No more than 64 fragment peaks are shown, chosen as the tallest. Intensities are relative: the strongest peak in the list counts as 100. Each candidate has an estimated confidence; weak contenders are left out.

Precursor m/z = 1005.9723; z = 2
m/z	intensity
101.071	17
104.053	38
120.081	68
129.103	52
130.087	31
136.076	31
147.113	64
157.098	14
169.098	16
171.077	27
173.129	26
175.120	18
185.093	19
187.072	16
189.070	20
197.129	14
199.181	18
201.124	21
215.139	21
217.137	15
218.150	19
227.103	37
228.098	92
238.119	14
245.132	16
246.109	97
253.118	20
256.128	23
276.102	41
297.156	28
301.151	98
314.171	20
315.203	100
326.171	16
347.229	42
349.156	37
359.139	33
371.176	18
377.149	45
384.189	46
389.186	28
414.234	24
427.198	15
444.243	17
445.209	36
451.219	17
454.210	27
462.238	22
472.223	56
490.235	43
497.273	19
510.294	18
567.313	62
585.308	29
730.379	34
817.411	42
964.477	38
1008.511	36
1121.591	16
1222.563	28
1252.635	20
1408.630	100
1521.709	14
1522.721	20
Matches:
* TSGMLLGEEEFSYGYSLK (almost certain, 99%)
Mods: none; Formula: C90H135N19O31S; Calculated mass: 2009.9292 Da; Protein match: Heterogeneous nuclear ribonucleoprotein U (HNRNPU, Q00839); Residues: 367-384; Taxon: Homo sapiens; Specificity: one end was not made by the enzyme; Residues whose order the peaks leave open: T1-G3, G7-E8, S16-L17
Assignments:
101.071	17	?
104.053	38	imm. M
120.081	68	imm. F
129.103	52	y1-H2O
130.087	31	y1-NH3
136.076	31	imm. Y
147.113	64	y1
157.098	14	?
169.098	16	?
171.077	27	b2-H2O
173.129	26	int(SL-CO)
175.120	18	?
185.093	19	?
187.072	16	int(GE)
189.070	20	int(GM)
197.129	14	?
199.181	18	?
201.124	21	int(SL)
215.139	21	?
217.137	15	int(ML-CO)
218.150	19	?
227.103	37	?
228.098	92	b3-H2O
238.119	14	?
245.132	16	int(ML)
246.109	97	b3
253.118	20	?
256.128	23	?
276.102	41	int(SGM)
297.156	28	?
301.151	98	?
314.171	20	?
315.203	100	?
326.171	16	?
347.229	42	y3
349.156	37	a4
359.139	33	b4-H2O
371.176	18	?
377.149	45	b4
384.189	46	?
389.186	28	int(SGML)
414.234	24	?
427.198	15	?
444.243	17	?
445.209	36	?
451.219	17	?
454.210	27	?
462.238	22	a5
472.223	56	b5-H2O
490.235	43	b5
497.273	19	?
510.294	18	y4
567.313	62	y5
585.308	29	b6-H2O
730.379	34	y6
817.411	42	y7
964.477	38	y8
1008.511	36	?
1121.591	16	?
1222.563	28	y10
1252.635	20	?
1408.630	100	y12
1521.709	14	y13
1522.721	20	y13 iso1

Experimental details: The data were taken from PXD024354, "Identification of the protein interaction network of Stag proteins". The sample was prepared from Homo sapiens. The sample: strain: HCT116 RAD21-mAID-mClover OsTIR1; material: chromatin-bound protein immunoprecipitate. The protease here was trypsin. What were the spectra measured on? Q Exactive. These are deconvoluted peaks, so an ion of higher charge, the precursor included, can appear at its 1+ m/z.